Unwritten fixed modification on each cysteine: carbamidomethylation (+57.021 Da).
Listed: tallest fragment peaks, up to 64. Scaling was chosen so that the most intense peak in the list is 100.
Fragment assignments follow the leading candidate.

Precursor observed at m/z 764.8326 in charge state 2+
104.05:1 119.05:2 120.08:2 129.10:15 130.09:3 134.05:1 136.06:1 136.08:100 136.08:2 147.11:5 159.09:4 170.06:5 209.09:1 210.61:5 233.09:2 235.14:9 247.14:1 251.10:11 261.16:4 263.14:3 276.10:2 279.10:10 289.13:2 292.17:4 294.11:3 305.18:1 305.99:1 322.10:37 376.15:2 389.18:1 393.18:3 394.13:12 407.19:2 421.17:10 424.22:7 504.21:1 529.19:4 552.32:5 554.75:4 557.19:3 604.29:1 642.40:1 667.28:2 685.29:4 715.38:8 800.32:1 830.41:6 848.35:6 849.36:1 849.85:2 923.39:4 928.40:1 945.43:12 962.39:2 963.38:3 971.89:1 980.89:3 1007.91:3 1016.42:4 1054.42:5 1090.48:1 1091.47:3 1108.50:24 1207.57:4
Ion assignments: 147.11 (y(1) +K); 261.16 (y(2) +N); 424.22 (y(3) +Y); 552.32 (y(4) +K); 715.38 (y(5) +Y); 830.41 (y(6) +D); 945.43 (y(7) +D); 1108.50 (y(8) +Y); 554.75 (y(8)²⁺); 1207.57 (y(9) +V); 604.29 (y(9)²⁺); 322.10 (b(2) +[Carbamyl]-DY); 421.17 (b(3) +V); 129.10 (y(1)-H2O); 130.09 (y(1)-NH3); 407.19 (y(3)-NH3); 928.40 (y(7)-NH3); 1090.48 (y(8)-H2O); 1091.47 (y(8)-NH3); 294.11 (a(2)); 393.18 (a(3)); 235.14 (internal-YV-CO); 251.10 (internal-YD-CO); 263.14 (internal-YV); 279.10 (internal-YD); 292.17 (internal-YK); 394.13 (internal-YDD); 557.19 (internal-YDDY); 136.08 (Imm-Y)
Top hit: [Carbamyl]-DYVYDDYKYNK (leaning, 80%)
Neutral mass: 1527.651 Da

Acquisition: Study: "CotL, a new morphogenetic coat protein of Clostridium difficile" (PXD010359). Organism: Clostridioides difficile 630. Enzyme used for proteolysis: trypsin. Instrument and fragmentation method: Q Exactive HF, HCD.